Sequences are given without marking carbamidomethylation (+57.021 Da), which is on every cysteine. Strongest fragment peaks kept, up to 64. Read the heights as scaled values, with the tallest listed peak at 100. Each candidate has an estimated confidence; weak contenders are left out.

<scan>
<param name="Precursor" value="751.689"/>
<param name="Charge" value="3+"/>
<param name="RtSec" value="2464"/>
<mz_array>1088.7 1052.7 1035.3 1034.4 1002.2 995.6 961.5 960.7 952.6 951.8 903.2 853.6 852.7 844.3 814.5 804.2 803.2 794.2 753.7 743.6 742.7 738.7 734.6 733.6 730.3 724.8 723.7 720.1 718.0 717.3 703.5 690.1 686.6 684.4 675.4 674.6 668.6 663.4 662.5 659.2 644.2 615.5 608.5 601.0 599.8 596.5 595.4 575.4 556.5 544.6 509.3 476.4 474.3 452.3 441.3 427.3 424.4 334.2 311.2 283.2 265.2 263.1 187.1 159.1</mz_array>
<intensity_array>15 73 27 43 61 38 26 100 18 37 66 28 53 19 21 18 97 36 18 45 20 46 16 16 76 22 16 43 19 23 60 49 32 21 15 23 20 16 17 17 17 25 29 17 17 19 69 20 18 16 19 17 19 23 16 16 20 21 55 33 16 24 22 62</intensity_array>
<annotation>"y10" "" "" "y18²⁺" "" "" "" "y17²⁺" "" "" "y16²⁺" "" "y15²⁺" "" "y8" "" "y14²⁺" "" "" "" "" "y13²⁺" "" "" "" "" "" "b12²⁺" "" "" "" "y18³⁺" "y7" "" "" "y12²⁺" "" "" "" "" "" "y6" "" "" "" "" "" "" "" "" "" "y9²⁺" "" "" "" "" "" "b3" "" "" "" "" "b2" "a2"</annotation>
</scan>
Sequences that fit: {"SVM(ox)DTVEQMQHHQAAIAANR": 0.99}
Bonds covered: 12 of 19
Protein: Uncharacterized protein (TGME49_236950, A0A125YVX5)
Position in protein: 13-32
Species: Toxoplasma gondii
Measured neutral mass: 2252.045 Da
Residues the ladder does not order: S1-V2, M9-Q10, A15-R20

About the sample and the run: Origin (species): Toxoplasma gondii. Proteins were subjected to digestion with trypsin. The experiment used Orbitrap Eclipse as its mass spectrometer. Fragment masses are of low resolution, good to about 0.5 m/z.